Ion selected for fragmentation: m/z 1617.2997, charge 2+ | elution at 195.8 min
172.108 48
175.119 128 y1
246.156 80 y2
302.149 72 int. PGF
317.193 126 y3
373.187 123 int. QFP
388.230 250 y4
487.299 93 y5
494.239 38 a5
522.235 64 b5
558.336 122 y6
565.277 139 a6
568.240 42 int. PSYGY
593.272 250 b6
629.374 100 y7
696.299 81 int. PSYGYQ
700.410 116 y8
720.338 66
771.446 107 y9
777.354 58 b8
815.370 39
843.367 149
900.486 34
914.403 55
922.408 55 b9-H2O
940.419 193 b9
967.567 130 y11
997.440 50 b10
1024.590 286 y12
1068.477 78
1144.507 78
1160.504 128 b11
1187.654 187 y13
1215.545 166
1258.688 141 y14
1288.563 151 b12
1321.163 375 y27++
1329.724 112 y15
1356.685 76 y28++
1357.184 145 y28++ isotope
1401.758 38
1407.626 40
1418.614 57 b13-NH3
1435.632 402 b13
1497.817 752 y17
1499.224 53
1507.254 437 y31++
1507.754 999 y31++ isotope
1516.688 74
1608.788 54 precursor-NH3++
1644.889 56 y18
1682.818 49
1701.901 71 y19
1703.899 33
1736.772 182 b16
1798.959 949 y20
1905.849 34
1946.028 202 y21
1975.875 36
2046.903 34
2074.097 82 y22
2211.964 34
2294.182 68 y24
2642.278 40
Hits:
  GYPGFAPSYGYQFPGFPAAAYGPVAAAAVAAAR - 0.99
Modified residues: none
Explained intensity: 88%
Cleavages seen: 26 of 32
Source protein: RNA-binding protein Musashi homolog 2 (MSI2, Q96DH6)
Position in protein: 229-261
Taxon: Homo sapiens
Observed mass: 3232.585 Da

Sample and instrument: The analysed material came from Homo sapiens. For digestion, trypsin was used. Ions fragmented via HCD.